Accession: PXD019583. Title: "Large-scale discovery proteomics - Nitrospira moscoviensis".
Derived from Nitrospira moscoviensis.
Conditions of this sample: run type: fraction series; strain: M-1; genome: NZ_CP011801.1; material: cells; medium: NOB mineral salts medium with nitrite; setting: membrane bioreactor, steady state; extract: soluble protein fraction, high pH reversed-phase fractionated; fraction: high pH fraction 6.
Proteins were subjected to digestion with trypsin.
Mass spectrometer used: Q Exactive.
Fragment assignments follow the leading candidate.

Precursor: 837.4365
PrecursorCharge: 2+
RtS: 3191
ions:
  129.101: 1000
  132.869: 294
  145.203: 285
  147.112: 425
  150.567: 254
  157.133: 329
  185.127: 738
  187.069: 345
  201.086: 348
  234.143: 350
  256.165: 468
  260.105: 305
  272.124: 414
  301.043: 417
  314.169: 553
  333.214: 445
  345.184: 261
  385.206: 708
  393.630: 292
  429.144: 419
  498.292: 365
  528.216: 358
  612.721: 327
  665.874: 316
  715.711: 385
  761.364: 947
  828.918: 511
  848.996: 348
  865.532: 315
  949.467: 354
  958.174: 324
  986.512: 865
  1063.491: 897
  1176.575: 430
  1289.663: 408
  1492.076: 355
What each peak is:
y1+ 147.112
y3+ 333.214
y11+ 1063.491
y12+ 1176.575
y13+ 1289.663
b2+ 185.127
b3+ 256.165
b4+ 385.206
b5+ 498.292
y1-H2O+ 129.101
a2+ 157.133
prec-NH3++ 828.918
int AAE 272.124
int AEL 314.169
Peptide: LAAELLDASNNTGASVK - 90%
Monoisotopic mass: 1672.8632 Da | Cleavages seen: 7 of 16 | Neutral mass: 1672.858 Da | Residues whose order the peaks leave open: L1-A2, D7-A14, S15-V16